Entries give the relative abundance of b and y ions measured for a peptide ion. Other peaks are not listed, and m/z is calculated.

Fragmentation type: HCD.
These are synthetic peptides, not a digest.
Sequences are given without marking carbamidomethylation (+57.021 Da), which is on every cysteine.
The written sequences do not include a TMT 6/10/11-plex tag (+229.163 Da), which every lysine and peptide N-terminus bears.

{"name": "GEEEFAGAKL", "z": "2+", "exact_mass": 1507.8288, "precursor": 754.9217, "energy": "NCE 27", "ions": [[1093.609, 16, "y8"], [1020.484, 15, "b8"], [964.567, 20, "y7"], [949.446, 5, "b7"], [892.425, 21, "b6"], [835.524, 33, "y6"], [821.388, 23, "b5"], [689.374, 100, "b9^2"], [688.456, 30, "y5"], [674.319, 41, "b4"], [617.418, 32, "y4"], [560.397, 5, "y3"], [545.277, 26, "b3"], [489.360, 20, "y2"], [416.234, 26, "b2"], [287.192, 8, "b1"]]}

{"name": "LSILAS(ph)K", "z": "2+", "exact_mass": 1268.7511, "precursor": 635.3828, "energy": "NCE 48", "ions": [[727.492, 5, "b5"], [656.454, 19, "b4"], [543.370, 37, "b3"], [430.286, 100, "b2"], [376.276, 23, "y1"], [343.254, 55, "b1"]]}

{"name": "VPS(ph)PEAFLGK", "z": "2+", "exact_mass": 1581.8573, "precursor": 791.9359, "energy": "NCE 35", "ions": [[1254.633, 5, "y9"], [990.582, 33, "y7"], [893.529, 2, "y6"], [764.487, 13, "y5"], [693.450, 13, "y4"], [627.820, 3, "y9^2"], [593.290, 1, "b3"], [546.381, 16, "y3"], [495.795, 3, "y7^2"], [433.297, 25, "y2"], [426.291, 1, "b2"], [376.276, 10, "y1"], [329.239, 100, "b1"]]}

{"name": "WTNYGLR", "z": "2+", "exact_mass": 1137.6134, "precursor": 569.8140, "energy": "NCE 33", "ions": [[964.509, 39, "b6"], [851.425, 77, "b5"], [794.403, 23, "b4"], [723.378, 45, "y6"], [631.340, 51, "b3"], [622.331, 9, "y5"], [517.297, 14, "b2"], [508.288, 11, "y4"], [416.250, 32, "b1"], [345.224, 5, "y3"], [288.203, 2, "y2"], [175.119, 100, "y1"]]}

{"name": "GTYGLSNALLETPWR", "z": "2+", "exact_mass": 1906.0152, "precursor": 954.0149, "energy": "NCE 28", "ions": [[1356.727, 10, "y12"], [1348.731, 37, "b11"], [1219.688, 9, "b10"], [1186.621, 12, "y10"], [1106.604, 19, "b9"], [1099.589, 6, "y9"], [985.547, 10, "y8"], [914.509, 10, "y7"], [808.440, 12, "b6"], [801.425, 13, "y6"], [721.408, 22, "b5"], [688.341, 13, "y5"], [608.324, 16, "b4"], [559.299, 100, "y4"], [551.303, 24, "b3"], [458.251, 27, "y3"], [388.239, 26, "b2"], [287.192, 14, "b1"], [175.119, 24, "y1"]]}

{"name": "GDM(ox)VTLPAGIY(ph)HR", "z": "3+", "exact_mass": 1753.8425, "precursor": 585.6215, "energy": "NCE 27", "ions": [[1107.535, 1, "y9"], [1006.487, 3, "y8"], [893.403, 68, "y7"], [862.454, 34, "b6"], [796.350, 11, "y6"], [749.370, 23, "b5"], [725.313, 18, "y5"], [668.292, 3, "y4"], [648.322, 9, "b4"], [555.208, 5, "y3"], [554.271, 2, "y9^2"], [549.254, 8, "b3"], [503.747, 8, "y8^2"], [447.205, 100, "y7^2"], [402.219, 1, "b2"], [398.679, 3, "y6^2"], [363.160, 5, "y5^2"], [312.178, 1, "y2"], [175.119, 3, "y1"]]}

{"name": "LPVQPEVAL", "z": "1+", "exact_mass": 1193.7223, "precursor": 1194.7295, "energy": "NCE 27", "ions": [[1063.635, 24, "b8"], [992.598, 34, "b7"], [893.529, 17, "b6"], [852.483, 47, "y8"], [764.487, 1, "b5"], [667.434, 100, "b4"], [656.361, 5, "y6"], [539.375, 20, "b3"], [528.303, 22, "y5"], [440.307, 3, "b2"], [343.254, 33, "b1"]]}

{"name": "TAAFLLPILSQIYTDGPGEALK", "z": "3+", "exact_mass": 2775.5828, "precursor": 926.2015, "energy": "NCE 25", "ions": [[1607.848, 17, "y13"], [1279.673, 51, "y10"], [1169.750, 14, "b9"], [1116.610, 33, "y9"], [1056.666, 27, "b8"], [1015.562, 30, "y8"], [917.512, 61, "y15^2"], [900.535, 62, "y7"], [846.529, 100, "b6"], [843.514, 45, "y6"], [733.445, 19, "b5"], [696.882, 13, "y11^2"], [640.340, 16, "y10^2"], [560.397, 30, "y3"], [558.809, 10, "y9^2"], [489.360, 34, "y2"], [422.260, 12, "y6^2"], [376.276, 86, "y1"]]}

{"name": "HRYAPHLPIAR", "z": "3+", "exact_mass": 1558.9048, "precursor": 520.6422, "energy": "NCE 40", "ions": [[1037.589, 12, "y9"], [991.542, 9, "b6"], [874.526, 9, "y8"], [854.483, 7, "b5"], [803.489, 24, "y7"], [757.431, 8, "b4"], [706.436, 14, "y6"], [693.404, 8, "b10^2"], [686.394, 4, "b3"], [657.885, 4, "b9^2"], [601.343, 8, "b8^2"], [597.349, 5, "y10^2"], [569.377, 27, "y5"], [552.817, 27, "b7^2"], [496.275, 87, "b6^2"], [456.293, 100, "y4"], [427.745, 22, "b5^2"], [402.248, 4, "y7^2"], [379.219, 14, "b4^2"], [367.229, 11, "b1"], [359.240, 5, "y3"], [353.722, 4, "y6^2"], [343.700, 8, "b3^2"], [262.169, 17, "b2^2"], [246.156, 5, "y2"], [228.650, 3, "y4^2"], [175.119, 79, "y1"]]}

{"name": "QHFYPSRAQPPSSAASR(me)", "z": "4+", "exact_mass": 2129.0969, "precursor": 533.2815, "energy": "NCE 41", "ions": [[985.506, 6, "y10"], [818.416, 7, "y15^2"], [805.419, 4, "b4"], [786.410, 20, "y8"], [744.881, 17, "y14^2"], [689.358, 17, "y7"], [672.854, 20, "b9^2"], [663.350, 74, "y13^2"], [642.356, 17, "b3"], [614.823, 6, "y12^2"], [608.825, 6, "b8^2"], [592.305, 22, "y6"], [573.306, 5, "b7^2"], [505.273, 14, "y5"], [495.288, 100, "b2"], [448.905, 6, "b9^3"], [418.241, 8, "y4"], [403.213, 3, "b4^2"], [393.709, 7, "y8^2"], [358.229, 46, "b1"], [347.204, 8, "y3"], [345.182, 4, "y7^2"], [321.682, 17, "b3^2"], [248.147, 26, "b2^2"], [189.135, 27, "y1"], [120.081, 80, "immonium F"]]}

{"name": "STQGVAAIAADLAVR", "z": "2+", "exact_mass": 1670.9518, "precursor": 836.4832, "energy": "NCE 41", "ions": [[1355.764, 3, "y14"], [1254.716, 3, "y13"], [1214.658, 7, "b11"], [1126.658, 8, "y12"], [1099.631, 1, "b10"], [1069.636, 3, "y11"], [1028.594, 4, "b9"], [970.568, 8, "y10"], [957.557, 7, "b8"], [899.531, 6, "y9"], [844.473, 32, "b7"], [828.494, 4, "y8"], [773.435, 23, "b6"], [715.410, 6, "y7"], [702.398, 22, "b5"], [644.373, 3, "y6"], [603.330, 29, "b4"], [573.336, 6, "y5"], [546.308, 15, "b3"], [458.309, 100, "y4"], [418.250, 16, "b2"], [358.208, 1, "y7^2"], [345.224, 8, "y3"], [317.202, 26, "b1"], [274.187, 6, "y2"], [175.119, 53, "y1"]]}

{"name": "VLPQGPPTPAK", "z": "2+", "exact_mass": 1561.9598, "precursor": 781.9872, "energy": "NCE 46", "ions": [[1121.652, 1, "y9"], [896.540, 5, "y7"], [839.519, 10, "y6"], [821.508, 1, "b6"], [742.466, 11, "y5"], [724.456, 7, "b5"], [667.434, 6, "b4"], [645.413, 6, "y4"], [544.366, 60, "y3"], [539.375, 2, "b3"], [447.313, 8, "y2"], [442.323, 39, "b2"], [420.263, 3, "y6^2"], [376.276, 29, "y1"], [329.239, 100, "b1"]]}